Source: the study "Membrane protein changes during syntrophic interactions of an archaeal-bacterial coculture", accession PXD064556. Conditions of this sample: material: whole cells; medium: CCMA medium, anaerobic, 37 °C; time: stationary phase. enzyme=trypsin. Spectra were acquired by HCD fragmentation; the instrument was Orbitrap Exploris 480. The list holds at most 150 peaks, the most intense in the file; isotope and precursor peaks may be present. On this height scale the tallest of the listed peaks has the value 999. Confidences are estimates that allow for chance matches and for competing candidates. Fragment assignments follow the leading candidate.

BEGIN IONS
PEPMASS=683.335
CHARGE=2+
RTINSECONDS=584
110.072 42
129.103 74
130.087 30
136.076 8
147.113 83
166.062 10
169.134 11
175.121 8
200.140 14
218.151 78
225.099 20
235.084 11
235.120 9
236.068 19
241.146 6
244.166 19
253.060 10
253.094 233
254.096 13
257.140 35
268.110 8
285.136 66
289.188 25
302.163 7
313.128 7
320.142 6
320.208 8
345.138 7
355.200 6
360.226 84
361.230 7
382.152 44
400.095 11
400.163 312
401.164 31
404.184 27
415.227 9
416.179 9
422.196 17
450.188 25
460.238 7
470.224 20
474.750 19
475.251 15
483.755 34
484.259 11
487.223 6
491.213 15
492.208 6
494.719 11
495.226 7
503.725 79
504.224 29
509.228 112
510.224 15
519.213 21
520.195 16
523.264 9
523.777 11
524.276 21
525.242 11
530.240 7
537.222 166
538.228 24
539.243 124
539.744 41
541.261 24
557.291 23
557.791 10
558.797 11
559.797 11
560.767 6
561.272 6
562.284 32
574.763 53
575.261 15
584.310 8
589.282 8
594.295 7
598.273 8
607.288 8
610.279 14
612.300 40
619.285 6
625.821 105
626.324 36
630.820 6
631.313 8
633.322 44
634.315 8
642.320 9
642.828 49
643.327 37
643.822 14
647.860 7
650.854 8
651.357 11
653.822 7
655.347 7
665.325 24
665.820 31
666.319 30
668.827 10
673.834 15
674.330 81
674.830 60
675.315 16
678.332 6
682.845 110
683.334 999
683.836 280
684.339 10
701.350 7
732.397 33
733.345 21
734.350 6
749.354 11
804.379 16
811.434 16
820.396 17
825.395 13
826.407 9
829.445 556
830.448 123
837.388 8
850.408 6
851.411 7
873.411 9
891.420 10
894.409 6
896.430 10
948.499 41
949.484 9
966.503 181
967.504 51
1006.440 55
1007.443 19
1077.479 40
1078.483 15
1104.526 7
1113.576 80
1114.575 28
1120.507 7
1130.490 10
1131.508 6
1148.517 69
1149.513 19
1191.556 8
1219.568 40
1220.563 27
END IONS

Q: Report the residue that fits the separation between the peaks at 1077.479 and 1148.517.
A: Gap 71.038: alanine (A), residue mass 71.037.

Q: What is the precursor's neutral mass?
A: In daltons, 1364.655, from (m/z − 1.00728) × 2.

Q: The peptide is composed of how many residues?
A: It has 13 residues.

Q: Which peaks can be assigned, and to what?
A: 110.072 immonium H | 129.103 y1-H2O | 130.087 y1-NH3 | 147.113 y1 | 200.140 y2-H2O | 218.151 y2 | 225.099 a2 | 235.084 b2-H2O | 235.120 internal HP | 253.094 b2 | 254.096 b2 isotope | 257.140 internal HF-CO | 285.136 internal HF | 289.188 y3 | 355.200 internal PVAS | 360.226 y4 | 361.230 y4 isotope | 382.152 b3-H2O | 400.163 b3 | 401.164 b3 isotope | 415.227 y9^2+ | 422.196 internal HFH | 470.224 internal PVASD | 474.750 y10-H2O^2+ | 475.251 y10-H2O^2+ isotope | 483.755 y10^2+ | 484.259 y10^2+ isotope | 494.719 b9-H2O^2+ | 495.226 b9-H2O^2+ isotope | 503.725 b9^2+ | 504.224 b9^2+ isotope | 509.228 a4 | 519.213 b4-H2O | 530.240 b10-H2O^2+ | 537.222 b4 | 538.228 b4 isotope | 539.243 b10^2+ | 539.744 b10^2+ isotope | 541.261 internal PVASDA | 557.291 y11^2+ | 557.791 y11^2+ isotope | 562.284 y6 | 574.763 b11^2+ | 575.261 b11^2+ isotope | 610.279 b12^2+ | 625.821 y12^2+ | 626.324 y12^2+ isotope | 633.322 y7 | 674.330 precursor-H2O^2+ | 674.830 precursor-H2O^2+ isotope | 683.334 precursor^2+ | 683.836 precursor^2+ isotope | 684.339 precursor^2+ 2nd isotope | 732.397 y8 | 733.345 b6 | 734.350 b6 isotope | 804.379 b7 | 811.434 y9-H2O | 829.445 y9 | 830.448 y9 isotope | 873.411 b8-H2O | 891.420 b8 | 948.499 y10-H2O | 949.484 y10-NH3 | 966.503 y10 | 967.504 y10 isotope | 1006.440 b9 | 1007.443 b9 isotope | 1077.479 b10 | 1078.483 b10 isotope | 1113.576 y11 | 1114.575 y11 isotope | 1148.517 b11 | 1149.513 b11 isotope

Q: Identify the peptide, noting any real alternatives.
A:
  DHFHPVASDAAAK (0.99)

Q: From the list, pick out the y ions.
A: y1, y2, y3, y4, y6, y7, y8, y9, y10, y11 and y12.

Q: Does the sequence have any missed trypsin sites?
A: Missed cleavages: none.